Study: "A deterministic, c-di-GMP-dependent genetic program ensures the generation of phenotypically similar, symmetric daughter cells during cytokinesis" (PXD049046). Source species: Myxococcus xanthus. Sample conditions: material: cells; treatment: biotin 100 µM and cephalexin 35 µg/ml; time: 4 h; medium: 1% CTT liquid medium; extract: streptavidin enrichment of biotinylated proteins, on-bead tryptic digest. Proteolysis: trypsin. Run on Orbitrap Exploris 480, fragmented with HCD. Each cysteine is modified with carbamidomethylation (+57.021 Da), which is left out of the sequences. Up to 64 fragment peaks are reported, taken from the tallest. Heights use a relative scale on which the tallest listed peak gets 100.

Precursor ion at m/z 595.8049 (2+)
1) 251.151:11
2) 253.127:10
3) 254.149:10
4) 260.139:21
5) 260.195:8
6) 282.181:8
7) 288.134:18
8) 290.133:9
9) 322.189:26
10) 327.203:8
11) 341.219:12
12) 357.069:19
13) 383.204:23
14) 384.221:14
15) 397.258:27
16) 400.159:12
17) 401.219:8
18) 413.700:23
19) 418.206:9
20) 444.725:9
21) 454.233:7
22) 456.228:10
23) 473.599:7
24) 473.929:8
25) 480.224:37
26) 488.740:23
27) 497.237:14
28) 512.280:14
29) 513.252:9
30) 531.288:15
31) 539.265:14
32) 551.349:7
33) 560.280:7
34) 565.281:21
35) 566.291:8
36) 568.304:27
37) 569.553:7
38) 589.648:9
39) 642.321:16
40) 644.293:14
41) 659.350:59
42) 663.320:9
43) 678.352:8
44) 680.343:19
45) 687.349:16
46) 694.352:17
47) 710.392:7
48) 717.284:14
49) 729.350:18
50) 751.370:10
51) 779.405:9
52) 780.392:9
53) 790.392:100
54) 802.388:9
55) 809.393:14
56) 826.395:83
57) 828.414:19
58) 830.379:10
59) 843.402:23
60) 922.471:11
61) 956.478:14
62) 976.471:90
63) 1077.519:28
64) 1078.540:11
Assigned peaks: 260.195 -> y2 | 383.204 -> b3-H2O | 397.258 -> y3 | 400.159 -> int. FDH | 401.219 -> b3 | 480.224 -> y7-NH3²⁺ | 488.740 -> y7²⁺ | 512.280 -> y4 | 539.265 -> y8²⁺ | 642.321 -> y5-NH3 | 659.350 -> y5 | 790.392 -> y6 | 976.471 -> y7 | 1077.519 -> y8
Rank 1: LTWMFDHLK
Conf.: high
Chemical formula: C57H83N13O13S | Explained intensity: 39% | From protein: Glycerol kinase (glpK, Q1CXI5) | Organism: Myxococcus xanthus | Order not fixed by the main ion series: L8-K9